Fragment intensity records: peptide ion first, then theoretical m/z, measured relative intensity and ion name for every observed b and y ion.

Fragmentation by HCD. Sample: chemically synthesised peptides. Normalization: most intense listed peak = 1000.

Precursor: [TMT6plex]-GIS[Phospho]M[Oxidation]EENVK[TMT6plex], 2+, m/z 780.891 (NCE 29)
mass=287.192, height=390 <b1>
mass=376.276, height=1000 <y1>
mass=400.276, height=510 <b2>
mass=475.344, height=270 <y2>
mass=567.274, height=80 <b3>
mass=589.387, height=370 <y3>
mass=718.430, height=360 <y4>
mass=847.472, height=130 <y5>
mass=994.508, height=190 <y6>
mass=1185.506, height=70 <b8>

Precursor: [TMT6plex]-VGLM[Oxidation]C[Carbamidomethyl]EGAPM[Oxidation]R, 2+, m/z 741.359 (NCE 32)
mass=175.119, height=460 <y1>
mass=329.239, height=1000 <b1>
mass=386.260, height=210 <b2>
mass=419.207, height=190 <y3>
mass=490.244, height=40 <y4>
mass=499.344, height=370 <b3>
mass=547.266, height=440 <y5>
mass=646.380, height=140 <b4>
mass=676.308, height=60 <y6>
mass=806.410, height=40 <b5>
mass=836.339, height=110 <y7>
mass=935.453, height=330 <b6>
mass=983.374, height=60 <y8>
mass=992.474, height=130 <b7>
mass=1063.511, height=690 <b8>
mass=1153.480, height=210 <y10>
mass=1160.564, height=30 <b9>
mass=1307.599, height=40 <b10>

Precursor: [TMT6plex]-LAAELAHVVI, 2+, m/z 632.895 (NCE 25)
mass=467.298, height=30 <y4>
mass=468.279, height=680 <b7^2>
mass=517.813, height=1000 <b8^2>
mass=567.348, height=680 <b9^2>
mass=614.371, height=10 <b4>
mass=727.455, height=10 <b5>
mass=798.492, height=70 <b6>

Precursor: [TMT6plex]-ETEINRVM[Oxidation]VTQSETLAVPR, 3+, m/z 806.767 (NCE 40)
mass=175.119, height=300 <y1>
mass=272.172, height=410 <y2>
mass=359.213, height=170 <b1>
mass=371.240, height=70 <y3>
mass=442.277, height=80 <y4>
mass=460.260, height=80 <b2>
mass=486.769, height=160 <b6^2>
mass=536.303, height=40 <b7^2>
mass=555.361, height=80 <y5>
mass=589.303, height=400 <b3>
mass=609.821, height=20 <b8^2>
mass=656.409, height=210 <y6>
mass=659.355, height=20 <b9^2>
mass=702.387, height=260 <b4>
mass=709.879, height=30 <b10^2>
mass=773.908, height=60 <b11^2>
mass=785.452, height=1000 <y7>
mass=816.430, height=140 <b5>
mass=817.424, height=80 <b12^2>
mass=872.484, height=210 <y8>
mass=881.946, height=80 <b13^2>
mass=915.499, height=30 <y16^2>
mass=932.470, height=100 <b14^2>
mass=980.020, height=30 <y17^2>
mass=1000.542, height=220 <y9>
mass=1024.530, height=30 <b16^2>
mass=1071.600, height=30 <b7>
mass=1101.590, height=310 <y10>
mass=1122.591, height=30 <b18^2>
mass=1200.658, height=130 <y11>

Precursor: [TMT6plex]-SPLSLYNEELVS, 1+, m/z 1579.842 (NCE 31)
mass=317.202, height=260 <b1>
mass=527.339, height=260 <b3>
mass=614.371, height=460 <b4>
mass=727.455, height=590 <b5>
mass=890.518, height=470 <b6>
mass=1004.561, height=370 <b7>
mass=1133.604, height=490 <b8>
mass=1262.647, height=1000 <b9>
mass=1263.647, height=90 <y11>
mass=1375.731, height=830 <b10>
mass=1474.799, height=560 <b11>

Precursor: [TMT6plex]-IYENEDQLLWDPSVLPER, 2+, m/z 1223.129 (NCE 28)
mass=175.119, height=30 <y1>
mass=343.254, height=90 <b1>
mass=401.214, height=70 <y3>
mass=506.318, height=30 <b2>
mass=514.298, height=40 <y4>
mass=635.360, height=40 <b3>
mass=749.403, height=20 <b4>
mass=797.452, height=1000 <y7>
mass=878.446, height=30 <b5>
mass=912.479, height=70 <y8>
mass=993.473, height=120 <b6>
mass=1098.558, height=50 <y9>
mass=1121.531, height=40 <b7>
mass=1211.642, height=20 <y10>
mass=1234.615, height=60 <b8>
mass=1347.699, height=70 <b9>
mass=1452.785, height=60 <y12>
mass=1533.779, height=30 <b10>
mass=1567.812, height=20 <y13>
mass=1648.806, height=280 <b11>

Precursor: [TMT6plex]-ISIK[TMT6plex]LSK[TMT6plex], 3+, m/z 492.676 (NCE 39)
mass=343.254, height=400 <b1>
mass=376.276, height=200 <y1>
mass=430.286, height=220 <b2>
mass=450.818, height=240 <b4^2>
mass=463.308, height=340 <y2>
mass=467.328, height=220 <y4^2>
mass=507.360, height=160 <b5^2>
mass=523.871, height=180 <y5^2>
mass=543.370, height=120 <b3>
mass=550.876, height=120 <b6^2>
mass=567.387, height=1000 <y6^2>
mass=576.392, height=280 <y3>
mass=933.650, height=20 <y4>

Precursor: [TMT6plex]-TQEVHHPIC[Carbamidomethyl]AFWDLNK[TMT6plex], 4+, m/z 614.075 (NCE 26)
mass=245.663, height=30 <y2^2>
mass=302.205, height=70 <y3^2>
mass=359.718, height=20 <y4^2>
mass=376.276, height=290 <y1>
mass=412.727, height=10 <b5^2>
mass=444.562, height=80 <b9^3>
mass=452.758, height=40 <y5^2>
mass=468.241, height=110 <b10^3>
mass=481.256, height=70 <b6^2>
mass=490.319, height=800 <y2>
mass=517.264, height=30 <b11^3>
mass=529.783, height=10 <b7^2>
mass=579.291, height=110 <b12^3>
mass=588.319, height=20 <b3>
mass=603.403, height=260 <y3>
mass=617.633, height=330 <b13^3>
mass=655.328, height=10 <b14^3>
mass=666.340, height=120 <b9^2>
mass=687.387, height=20 <b4>
mass=701.859, height=510 <b10^2>
mass=718.430, height=310 <y4>
mass=775.393, height=1000 <b11^2>
mass=824.446, height=60 <b5>
mass=868.432, height=80 <b12^2>
mass=904.509, height=100 <y5>
mass=925.946, height=750 <b13^2>
mass=961.505, height=90 <b6>
mass=982.488, height=50 <b14^2>

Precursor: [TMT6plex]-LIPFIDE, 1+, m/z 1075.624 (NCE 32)
mass=263.087, height=20 <y2>
mass=343.254, height=800 <b1>
mass=376.171, height=30 <y3>
mass=456.338, height=1000 <b2>
mass=553.391, height=40 <b3>
mass=620.293, height=160 <y5>
mass=700.460, height=170 <b4>
mass=733.377, height=60 <y6>
mass=813.544, height=80 <b5>
mass=928.570, height=120 <b6>

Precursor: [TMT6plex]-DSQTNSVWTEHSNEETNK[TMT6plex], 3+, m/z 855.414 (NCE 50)
mass=345.197, height=1000 <b1>
mass=376.276, height=300 <y1>
mass=432.229, height=630 <b2>
mass=490.319, height=190 <y2>
mass=560.288, height=870 <b3>
mass=591.366, height=150 <y3>
mass=661.335, height=450 <b4>
mass=720.409, height=50 <y4>
mass=775.378, height=650 <b5>
mass=849.452, height=30 <y5>
mass=862.410, height=500 <b6>
mass=961.479, height=120 <b7>
mass=1050.526, height=30 <y7>

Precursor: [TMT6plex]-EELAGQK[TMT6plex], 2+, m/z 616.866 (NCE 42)
mass=359.213, height=530 <b1>
mass=376.276, height=750 <y1>
mass=488.255, height=1000 <b2>
mass=504.334, height=190 <y2>
mass=561.356, height=560 <y3>
mass=601.339, height=580 <b3>
mass=632.393, height=530 <y4>
mass=672.377, height=470 <b4>
mass=729.398, height=160 <b5>
mass=745.477, height=190 <y5>
mass=857.457, height=220 <b6>
mass=874.520, height=240 <y6>

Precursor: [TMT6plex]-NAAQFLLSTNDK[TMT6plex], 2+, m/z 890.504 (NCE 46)
mass=344.213, height=1000 <b1>
mass=376.276, height=480 <y1>
mass=415.250, height=820 <b2>
mass=486.287, height=730 <b3>
mass=491.303, height=70 <y2>
mass=605.346, height=60 <y3>
mass=614.346, height=800 <b4>
mass=706.393, height=40 <y4>
mass=761.414, height=280 <b5>
mass=793.425, height=50 <y5>
mass=874.498, height=80 <b6>
mass=906.509, height=30 <y6>
mass=987.582, height=10 <b7>
mass=1019.593, height=10 <y7>

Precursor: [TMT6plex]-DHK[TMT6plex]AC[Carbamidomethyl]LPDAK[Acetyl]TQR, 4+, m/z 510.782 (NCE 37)
mass=175.119, height=130 <y1>
mass=241.632, height=310 <b2^2>
mass=280.509, height=300 <b3^3>
mass=287.669, height=30 <y4^2>
mass=303.178, height=80 <y2>
mass=304.189, height=280 <b4^3>
mass=323.188, height=20 <y5^2>
mass=345.197, height=120 <b1>
mass=357.532, height=280 <b5^3>
mass=395.227, height=20 <b6^3>
mass=404.225, height=350 <y3>
mass=420.261, height=270 <b3^2>
mass=429.227, height=240 <y7^2>
mass=455.779, height=620 <b4^2>
mass=465.920, height=30 <b8^3>
mass=482.256, height=30 <b2>
mass=535.794, height=1000 <b5^2>
mass=574.331, height=170 <y4>
mass=592.337, height=270 <b6^2>
mass=645.368, height=340 <y5>
mass=698.376, height=130 <b8^2>
mass=733.895, height=50 <b9^2>
mass=760.395, height=230 <y6>
mass=857.448, height=390 <y7>
mass=970.532, height=10 <y8>

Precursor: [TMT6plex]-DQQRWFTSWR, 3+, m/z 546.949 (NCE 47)
mass=175.119, height=1000 <y1>
mass=345.197, height=780 <b1>
mass=361.198, height=160 <y2>
mass=379.211, height=300 <b4^2>
mass=448.230, height=240 <y3>
mass=472.251, height=80 <b5^2>
mass=473.256, height=460 <b2>
mass=519.767, height=20 <y7^2>
mass=545.785, height=60 <b6^2>
mass=549.278, height=360 <y4>
mass=583.796, height=20 <y8^2>
mass=596.309, height=50 <b7^2>
mass=601.314, height=250 <b3>
mass=639.825, height=30 <b8^2>
mass=647.826, height=100 <y9^2>
mass=696.346, height=360 <y5>
mass=732.865, height=30 <b9^2>
mass=757.415, height=30 <b4>
mass=882.426, height=220 <y6>